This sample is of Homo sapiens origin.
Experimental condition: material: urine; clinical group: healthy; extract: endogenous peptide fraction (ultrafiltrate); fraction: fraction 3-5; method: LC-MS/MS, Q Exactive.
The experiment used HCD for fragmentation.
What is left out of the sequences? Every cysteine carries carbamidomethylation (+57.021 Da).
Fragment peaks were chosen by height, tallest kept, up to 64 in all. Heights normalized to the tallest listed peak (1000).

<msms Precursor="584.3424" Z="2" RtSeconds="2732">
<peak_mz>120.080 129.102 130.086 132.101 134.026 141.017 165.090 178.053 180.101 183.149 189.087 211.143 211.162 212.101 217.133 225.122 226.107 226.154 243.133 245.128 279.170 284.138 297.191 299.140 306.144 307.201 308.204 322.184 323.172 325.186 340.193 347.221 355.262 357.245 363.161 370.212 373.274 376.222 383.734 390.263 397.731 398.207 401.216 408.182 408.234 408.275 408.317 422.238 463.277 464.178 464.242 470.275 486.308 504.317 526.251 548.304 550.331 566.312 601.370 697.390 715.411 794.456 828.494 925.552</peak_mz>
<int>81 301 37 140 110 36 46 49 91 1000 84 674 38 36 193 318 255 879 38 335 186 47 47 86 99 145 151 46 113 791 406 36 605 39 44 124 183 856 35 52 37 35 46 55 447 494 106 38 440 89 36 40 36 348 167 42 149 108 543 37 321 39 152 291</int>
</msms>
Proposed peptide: [Acetyl]-SLPLNPKPFL, probability 99%
Mods: acetylation on the N-terminus | Precursor error: +0.3 ppm | Backbone bonds with an ion: 8 of 9 | Protein: Small nuclear ribonucleoprotein F (SNRPF, P62306) | Location: 2-11 | Protein's organism: Homo sapiens | Order not shown by the fragments: S1-L2
Fragment annotation: 120.080 (immonium F), 132.101 (y1), 225.122 (b2-H2O), 243.133 (b2), 279.170 (y2), 325.186 (int(PLN)), 376.222 (y3), 422.238 (int(PLNP)), 463.277 (y8^2), 470.275 (int(PKPF)), 486.308 (y4-H2O), 504.317 (y4), 550.331 (int(PLNPK)), 601.370 (y5), 715.411 (y6), 828.494 (y7), 925.552 (y8)